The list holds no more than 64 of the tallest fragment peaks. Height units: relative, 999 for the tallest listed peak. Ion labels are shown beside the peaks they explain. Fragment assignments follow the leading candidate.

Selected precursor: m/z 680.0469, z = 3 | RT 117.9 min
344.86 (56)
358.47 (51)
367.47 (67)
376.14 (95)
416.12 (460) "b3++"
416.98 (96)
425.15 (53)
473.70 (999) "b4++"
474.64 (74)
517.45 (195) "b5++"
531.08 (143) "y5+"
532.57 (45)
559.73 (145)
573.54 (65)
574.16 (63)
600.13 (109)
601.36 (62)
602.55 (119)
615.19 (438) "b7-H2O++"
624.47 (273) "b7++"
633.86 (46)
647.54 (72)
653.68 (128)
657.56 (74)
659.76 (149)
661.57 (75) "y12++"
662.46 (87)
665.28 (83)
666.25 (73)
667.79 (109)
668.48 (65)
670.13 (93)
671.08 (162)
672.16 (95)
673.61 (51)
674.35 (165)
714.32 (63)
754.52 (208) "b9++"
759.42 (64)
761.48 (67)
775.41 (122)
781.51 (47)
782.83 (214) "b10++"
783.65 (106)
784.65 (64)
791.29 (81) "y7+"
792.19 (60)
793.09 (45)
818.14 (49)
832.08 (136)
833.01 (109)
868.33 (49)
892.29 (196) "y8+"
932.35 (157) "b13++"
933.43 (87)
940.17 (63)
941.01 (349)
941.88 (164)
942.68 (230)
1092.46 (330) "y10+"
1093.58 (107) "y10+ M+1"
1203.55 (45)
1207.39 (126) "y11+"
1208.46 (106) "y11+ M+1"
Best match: [+229.1629]-K[+229.1629]EDDSLTIFGVAER (prob. 0.99)
PTMs: a TMT 6/10/11-plex tag on the N-terminus and a TMT 6/10/11-plex tag on K1
Precursor error: +2.0 ppm
Explained intensity: 48%
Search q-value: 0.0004
Measured neutral mass: 2037.119 Da

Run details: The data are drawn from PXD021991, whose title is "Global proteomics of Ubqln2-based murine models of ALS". The study covers Homo sapiens and Mus musculus. The sample: material: hippocampus; tmt channels: Ubqln2 knockout and wild type littermates mixed; method: TMT10-plex SPS-MS3, Orbitrap Fusion; fraction: 5. Digest: trypsin. Precursors were fragmented using CID. MS2 resolution: low (0.5 m/z tolerance).